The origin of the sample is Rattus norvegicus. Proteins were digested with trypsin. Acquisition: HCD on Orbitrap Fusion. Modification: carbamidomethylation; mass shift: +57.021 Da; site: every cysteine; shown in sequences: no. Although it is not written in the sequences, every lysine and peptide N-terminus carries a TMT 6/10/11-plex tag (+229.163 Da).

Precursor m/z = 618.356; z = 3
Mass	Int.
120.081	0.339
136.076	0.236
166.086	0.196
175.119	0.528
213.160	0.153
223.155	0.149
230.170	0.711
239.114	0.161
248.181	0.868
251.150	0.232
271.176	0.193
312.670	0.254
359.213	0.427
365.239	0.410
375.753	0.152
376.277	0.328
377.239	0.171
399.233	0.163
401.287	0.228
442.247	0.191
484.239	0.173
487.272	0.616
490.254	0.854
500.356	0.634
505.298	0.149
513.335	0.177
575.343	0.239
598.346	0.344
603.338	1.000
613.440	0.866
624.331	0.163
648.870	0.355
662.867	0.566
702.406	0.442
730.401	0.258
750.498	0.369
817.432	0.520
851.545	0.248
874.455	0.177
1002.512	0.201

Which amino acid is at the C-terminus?
R, arginine.

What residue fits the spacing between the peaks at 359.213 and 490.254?
The match is methionine (M): gap 131.041, residue mass 131.040.

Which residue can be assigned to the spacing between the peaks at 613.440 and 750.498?
They sit 137.058 apart, and that matches histidine (H) (residue mass 137.059).

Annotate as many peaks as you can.
y1	175.119
int. LV	213.160
int. HL-28	223.155
whole tag	230.170
int. TH	239.114
int. HL	251.150
y2-17	271.176
b1	359.213
y6^2+	375.753
y3	401.287
b2	490.254
y4	500.356
a3	575.343
b3	603.338
y5	613.440
b4	702.406
y6	750.498
b5	817.432
y7	851.545
b6	874.455
b7	1002.512

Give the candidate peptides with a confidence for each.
{"EMLVDGQTHLVLIR": 0.99}

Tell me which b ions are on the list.
b1, b2, b3, b4, b5, b6 and b7.

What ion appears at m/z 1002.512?
The peak at m/z 1002.512 is the ion b7, which here means the first 7 residues (EMLVDGQ), charge 1+.

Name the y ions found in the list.
y1, y3, y4, y5, y6 and y7.